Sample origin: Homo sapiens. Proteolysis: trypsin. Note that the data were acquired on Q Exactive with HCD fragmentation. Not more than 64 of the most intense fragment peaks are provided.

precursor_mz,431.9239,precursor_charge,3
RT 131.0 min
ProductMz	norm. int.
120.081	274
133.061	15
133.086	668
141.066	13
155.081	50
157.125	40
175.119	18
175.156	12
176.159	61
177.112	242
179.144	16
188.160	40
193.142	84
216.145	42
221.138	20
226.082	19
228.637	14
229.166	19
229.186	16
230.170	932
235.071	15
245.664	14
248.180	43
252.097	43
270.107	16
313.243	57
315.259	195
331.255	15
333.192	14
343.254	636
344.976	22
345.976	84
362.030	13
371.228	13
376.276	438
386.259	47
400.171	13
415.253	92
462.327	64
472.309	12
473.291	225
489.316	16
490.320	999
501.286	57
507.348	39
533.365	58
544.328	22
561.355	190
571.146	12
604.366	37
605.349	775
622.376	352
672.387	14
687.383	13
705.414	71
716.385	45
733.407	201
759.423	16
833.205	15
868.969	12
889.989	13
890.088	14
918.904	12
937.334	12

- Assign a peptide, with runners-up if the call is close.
  (+229.16)-LFDQANK(+229.16)
Posterior probability: 0.98

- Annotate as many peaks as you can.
  y1	376.276
y2^2	245.664
y3	561.355
b1	343.254
b2	490.320
b3	605.349
b4	733.407
y2-17	473.291
y3-17	544.328
y4-17	672.387
b2-18	472.309
b4-17	716.385
a1	315.259
a2	462.327
a4	705.414
Imm-F	120.081
intact tag	230.170

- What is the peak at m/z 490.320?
  The signal at m/z 490.320 is annotated b2: the first 2 residues (LF), charge 1+.